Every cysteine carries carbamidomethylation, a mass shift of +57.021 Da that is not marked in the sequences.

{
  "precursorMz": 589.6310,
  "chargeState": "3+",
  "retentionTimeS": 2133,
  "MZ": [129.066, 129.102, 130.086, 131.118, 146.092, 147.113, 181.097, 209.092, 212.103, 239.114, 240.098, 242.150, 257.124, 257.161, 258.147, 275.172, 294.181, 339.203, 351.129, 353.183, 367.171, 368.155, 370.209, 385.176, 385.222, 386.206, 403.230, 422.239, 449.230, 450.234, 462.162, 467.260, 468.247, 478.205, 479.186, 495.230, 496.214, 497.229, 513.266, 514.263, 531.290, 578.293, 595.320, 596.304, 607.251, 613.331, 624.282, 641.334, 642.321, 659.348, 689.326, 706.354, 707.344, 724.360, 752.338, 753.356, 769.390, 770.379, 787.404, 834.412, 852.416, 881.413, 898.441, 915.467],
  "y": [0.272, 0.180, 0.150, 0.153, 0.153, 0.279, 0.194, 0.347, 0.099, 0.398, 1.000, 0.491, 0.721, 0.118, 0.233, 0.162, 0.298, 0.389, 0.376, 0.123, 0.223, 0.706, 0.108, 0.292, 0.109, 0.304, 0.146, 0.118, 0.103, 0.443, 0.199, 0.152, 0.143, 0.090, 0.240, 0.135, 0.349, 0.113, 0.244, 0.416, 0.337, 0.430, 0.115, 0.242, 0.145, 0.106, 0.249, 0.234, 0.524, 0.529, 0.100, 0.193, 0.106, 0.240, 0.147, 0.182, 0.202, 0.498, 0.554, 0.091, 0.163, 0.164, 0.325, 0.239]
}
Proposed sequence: PLQQQQ[Deamidated]QQQQQQQK (prob. 0.50); else PLQQQ[Deamidated]QQQQQQQQK (prob. 0.30); else PLQQ[Deamidated]QQQQQQQQQK (prob. 0.15)
Same sequence; the site is what is uncertain.
From protein: AT-rich interactive domain-containing protein 3B (ARID3B, Q8IVW6) | Residues: 3-16 | Protein's organism: Homo sapiens | Observed mass: 1765.871 Da
Fragment assignments (best match): 257.124 -> internal-QQ; 787.404 -> y6; 659.348 -> y5; 642.321 -> y5-NH3; 770.379 -> y6-NH3; 242.150 -> internal-LQ; 450.234 -> b4-NH3; 578.293 -> b5-NH3; 514.263 -> y4-NH3; 339.203 -> b3; 531.290 -> y4; 898.441 -> y7-NH3; 386.206 -> y3-NH3; 147.113 -> y1; 724.360 -> b6; 915.467 -> y7; 258.147 -> y2-NH3; 706.354 -> b6-H2O; 129.102 -> y1-H2O; 852.416 -> b7; 275.172 -> y2; 467.260 -> b4; 130.086 -> y1-NH3; 403.230 -> y3; 257.161 -> y2-H2O; 595.320 -> b5; 385.222 -> y3-H2O; 370.209 -> internal-LQQ; 707.344 -> b6-NH3; 834.412 -> b7-H2O

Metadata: organism=Homo sapiens. The technique used to fragment the peptides was HCD.